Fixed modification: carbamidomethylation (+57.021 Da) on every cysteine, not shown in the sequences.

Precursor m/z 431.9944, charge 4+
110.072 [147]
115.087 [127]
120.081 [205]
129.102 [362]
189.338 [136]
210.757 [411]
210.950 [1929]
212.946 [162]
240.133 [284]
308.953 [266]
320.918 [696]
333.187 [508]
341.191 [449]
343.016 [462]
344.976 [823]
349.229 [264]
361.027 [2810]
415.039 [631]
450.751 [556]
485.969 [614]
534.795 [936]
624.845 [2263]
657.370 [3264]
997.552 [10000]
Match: FAKPAAAAPSRPAATAAR
P(correct): 60%
Observed mass: 1723.948 Da
Labelled peaks: 450.751 = y(9)++, 997.552 = y(10), 333.187 = y(10)+++, 657.370 = b(7), 534.795 = b(11)++, 240.133 = int. PAA, 341.191 = int. PSR, 120.081 = F immonium

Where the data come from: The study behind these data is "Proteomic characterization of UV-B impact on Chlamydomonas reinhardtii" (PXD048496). The sample derives from Chlamydomonas reinhardtii. The proteins underwent trypsin digestion. Run on Q Exactive HF.